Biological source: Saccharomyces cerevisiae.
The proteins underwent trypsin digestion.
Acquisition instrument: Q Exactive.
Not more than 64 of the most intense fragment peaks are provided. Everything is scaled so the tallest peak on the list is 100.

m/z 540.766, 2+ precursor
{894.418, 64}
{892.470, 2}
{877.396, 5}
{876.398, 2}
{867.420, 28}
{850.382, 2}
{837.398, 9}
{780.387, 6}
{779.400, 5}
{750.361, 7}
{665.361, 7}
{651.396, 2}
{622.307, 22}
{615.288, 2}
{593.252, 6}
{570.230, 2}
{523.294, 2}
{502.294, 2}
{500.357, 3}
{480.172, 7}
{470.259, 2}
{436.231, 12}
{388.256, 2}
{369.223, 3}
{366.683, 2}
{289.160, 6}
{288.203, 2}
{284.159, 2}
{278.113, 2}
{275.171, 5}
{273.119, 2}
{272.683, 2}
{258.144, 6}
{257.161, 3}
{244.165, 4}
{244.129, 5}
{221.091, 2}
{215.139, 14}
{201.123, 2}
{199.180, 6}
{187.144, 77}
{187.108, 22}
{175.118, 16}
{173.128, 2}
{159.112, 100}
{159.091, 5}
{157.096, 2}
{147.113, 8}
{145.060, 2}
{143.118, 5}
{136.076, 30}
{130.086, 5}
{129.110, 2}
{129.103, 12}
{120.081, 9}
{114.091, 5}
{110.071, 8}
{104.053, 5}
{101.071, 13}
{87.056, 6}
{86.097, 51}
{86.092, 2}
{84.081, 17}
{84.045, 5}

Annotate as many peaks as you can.
mz,ion
175.118,y1
289.160,y2
436.231,y3
622.307,y4
750.361,y5
837.398,y6
894.418,y7
187.108,b2
244.129,b3
877.396,y7-NH3
159.112,a2
129.103,int. VG-CO
145.060,int. GS
157.096,int. VG
273.119,int. GSQ
84.045,imm Q-NH3
87.056,imm N
101.071,imm Q
120.081,imm F
159.091,imm W

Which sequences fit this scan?
SVGSQWFNR - almost certain, 99%